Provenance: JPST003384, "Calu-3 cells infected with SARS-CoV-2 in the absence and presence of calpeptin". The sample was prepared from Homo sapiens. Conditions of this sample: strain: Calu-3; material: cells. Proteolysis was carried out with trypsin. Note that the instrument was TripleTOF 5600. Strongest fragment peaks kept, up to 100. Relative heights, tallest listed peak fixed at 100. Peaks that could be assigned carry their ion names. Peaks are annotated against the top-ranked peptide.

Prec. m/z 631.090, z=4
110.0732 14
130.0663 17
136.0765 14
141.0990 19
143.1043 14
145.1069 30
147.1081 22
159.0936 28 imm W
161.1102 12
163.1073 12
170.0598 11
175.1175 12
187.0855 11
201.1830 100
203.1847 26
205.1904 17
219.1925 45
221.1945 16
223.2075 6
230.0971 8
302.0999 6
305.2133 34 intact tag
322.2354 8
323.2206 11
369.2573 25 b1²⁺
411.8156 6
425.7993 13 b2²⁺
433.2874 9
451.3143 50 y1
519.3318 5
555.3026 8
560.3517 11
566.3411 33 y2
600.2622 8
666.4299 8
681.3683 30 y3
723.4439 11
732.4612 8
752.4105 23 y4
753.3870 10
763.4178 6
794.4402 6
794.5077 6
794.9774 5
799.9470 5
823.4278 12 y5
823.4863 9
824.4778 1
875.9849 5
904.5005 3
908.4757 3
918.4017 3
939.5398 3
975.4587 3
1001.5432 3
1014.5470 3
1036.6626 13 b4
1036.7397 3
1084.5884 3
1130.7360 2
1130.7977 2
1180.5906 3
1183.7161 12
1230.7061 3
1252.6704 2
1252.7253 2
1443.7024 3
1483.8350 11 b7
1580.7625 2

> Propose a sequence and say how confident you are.
[iTRAQ8plex]-K[iTRAQ8plex]LGEM[Oxidation]WNNTAADDK[iTRAQ8plex]
Estimated probability: 98%

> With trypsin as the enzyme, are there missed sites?
1 missed: after K1.

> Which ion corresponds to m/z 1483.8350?
The peak at m/z 1483.8350 comes from b7, that is, the first 7 residues (KLGEMWN), charge 1+.